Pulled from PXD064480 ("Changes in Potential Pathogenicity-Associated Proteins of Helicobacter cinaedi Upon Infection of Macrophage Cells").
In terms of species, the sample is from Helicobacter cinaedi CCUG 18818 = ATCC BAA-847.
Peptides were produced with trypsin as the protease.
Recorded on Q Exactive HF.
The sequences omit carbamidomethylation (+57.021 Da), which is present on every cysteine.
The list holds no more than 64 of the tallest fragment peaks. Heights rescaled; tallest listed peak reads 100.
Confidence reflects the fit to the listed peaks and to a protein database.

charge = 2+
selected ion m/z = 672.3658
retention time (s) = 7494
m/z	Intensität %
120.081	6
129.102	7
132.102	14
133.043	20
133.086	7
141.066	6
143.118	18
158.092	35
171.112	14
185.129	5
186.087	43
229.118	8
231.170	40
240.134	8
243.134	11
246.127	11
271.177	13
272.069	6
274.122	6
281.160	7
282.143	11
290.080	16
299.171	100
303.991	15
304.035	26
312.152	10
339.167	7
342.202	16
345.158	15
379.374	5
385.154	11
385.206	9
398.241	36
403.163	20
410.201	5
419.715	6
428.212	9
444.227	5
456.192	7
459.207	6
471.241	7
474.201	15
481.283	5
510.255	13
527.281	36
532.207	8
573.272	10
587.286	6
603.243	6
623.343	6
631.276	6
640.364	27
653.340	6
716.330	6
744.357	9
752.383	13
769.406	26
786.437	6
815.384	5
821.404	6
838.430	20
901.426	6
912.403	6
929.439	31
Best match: NALVEIECIAVL
Match probability: 99%
Modified residues: only the fixed ones; Calculated monoisotopic mass: 1342.7166 Da; Error: +0.3 ppm; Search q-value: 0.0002; Protein: Endoribonuclease L-PSP (HCBAA847_0888, A0AAI8QFZ6); Protein's organism: Helicobacter cinaedi; Residues whose order the peaks leave open: N1-A2, I9-A10
Peak assignments: 299.171 b(3); 186.087 b(2); 231.170 y(2); 398.241 b(4); 527.281 b(5); 158.092 a(2); 929.439 b(8); 640.364 b(6); 769.406 b(7); 133.043 C(cam) immonium; 403.163 internal IEC; 143.118 internal AV-28; 342.202 internal LVE; 290.080 internal EC; 345.158 internal CIA; 474.201 internal ECIA; 132.102 y(1); 171.112 internal AV; 752.383 b(7)-17; 510.255 b(5)-17; 271.177 a(3); 246.127 internal CI-28; 243.134 internal EI; 385.154 internal IEC-18; 282.143 b(3)-17; 229.118 internal VE; 532.207 internal EIEC; 281.160 b(3)-18; 471.241 internal VEIE; 912.403 b(8)-17; 272.069 internal EC-18; 274.122 internal CI; 623.343 b(6)-17; 444.227 internal CIAV; 185.129 internal AL